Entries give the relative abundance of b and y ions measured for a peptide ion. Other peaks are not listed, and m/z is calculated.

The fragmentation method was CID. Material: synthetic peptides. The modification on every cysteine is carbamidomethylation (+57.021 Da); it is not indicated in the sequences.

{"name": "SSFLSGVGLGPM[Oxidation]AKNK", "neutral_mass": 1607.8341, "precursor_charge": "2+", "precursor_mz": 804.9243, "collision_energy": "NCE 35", "peaks": [[1521.809,1,"y15"],[1462.736,8,"b15"],[1434.777,1,"y14"],[1348.693,11,"b14"],[1287.709,3,"y13"],[1220.598,3,"b13"],[1174.625,34,"y12"],[1149.561,6,"b12"],[1087.593,43,"y11"],[1030.571,13,"y10"],[1002.525,5,"b11"],[931.503,100,"y9"],[905.473,7,"b10"],[874.482,17,"y8"],[848.451,21,"b9"],[761.408,83,"y15^2+"],[761.397,83,"y7"],[735.367,14,"b8"],[731.872,13,"b15^2+"],[717.892,33,"y14^2+"],[704.376,34,"y6"],[678.346,21,"b7"],[644.358,22,"y13^2+"],[607.323,7,"y5"],[587.816,23,"y12^2+"],[579.277,7,"b6"],[544.300,15,"y11^2+"],[522.256,8,"b5"],[515.789,9,"y10^2+"],[466.255,4,"y9^2+"],[460.288,11,"y4"],[435.224,4,"b4"],[389.251,5,"y3"],[322.140,5,"b3"],[261.156,8,"y2"]]}

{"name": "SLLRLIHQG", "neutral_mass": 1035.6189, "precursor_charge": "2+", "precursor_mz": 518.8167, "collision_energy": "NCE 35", "peaks": [[836.510,5,"y7"],[833.536,66,"b7"],[723.426,3,"y6"],[696.477,47,"b6"],[583.393,5,"b5"],[567.325,2,"y5"],[481.301,100,"b8^2+"],[475.301,1,"y8^2+"],[470.309,4,"b4"],[454.241,4,"y4"],[418.759,5,"y7^2+"],[417.271,20,"b7^2+"],[362.217,1,"y6^2+"],[341.157,24,"y3"],[314.207,1,"b3"],[292.200,1,"b5^2+"],[204.098,13,"y2"],[201.123,2,"b2"]]}

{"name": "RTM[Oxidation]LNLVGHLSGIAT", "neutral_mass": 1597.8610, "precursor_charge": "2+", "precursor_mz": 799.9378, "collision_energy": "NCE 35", "peaks": [[1479.810,1,"b14"],[1442.767,1,"y14"],[1408.773,1,"b13"],[1341.719,1,"y13"],[1295.689,1,"b12"],[1238.667,2,"b11"],[1194.684,1,"y12"],[1151.635,7,"b10"],[1081.600,1,"y11"],[1038.551,7,"b9"],[967.557,1,"y10"],[901.492,5,"b8"],[854.473,3,"y9"],[844.471,13,"b7"],[755.405,10,"y8"],[745.403,5,"b6"],[740.409,100,"b14^2+"],[704.890,66,"b13^2+"],[698.383,3,"y7"],[671.363,1,"y13^2+"],[648.348,35,"b12^2+"],[632.318,5,"b5"],[619.837,14,"b11^2+"],[576.321,13,"b10^2+"],[561.324,3,"y6"],[541.304,1,"y11^2+"],[519.779,8,"b9^2+"],[518.276,1,"b4"],[484.282,1,"y10^2+"],[451.250,1,"b8^2+"],[448.240,1,"y5"],[427.740,1,"y9^2+"],[422.739,1,"b7^2+"],[405.191,1,"b3"],[378.206,1,"y8^2+"],[361.208,1,"y4"],[304.187,1,"y3"],[258.156,1,"b2"]]}

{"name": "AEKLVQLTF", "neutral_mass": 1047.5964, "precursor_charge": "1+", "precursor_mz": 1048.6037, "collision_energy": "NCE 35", "peaks": [[977.567,1,"y8"],[883.525,79,"b8"],[848.524,26,"y7"],[782.477,100,"b7"],[720.429,4,"y6"],[669.393,29,"b6"],[607.345,5,"y5"],[541.334,36,"b5"],[508.277,5,"y4"],[442.266,15,"b4"],[380.218,1,"y3"],[329.182,2,"b3"]]}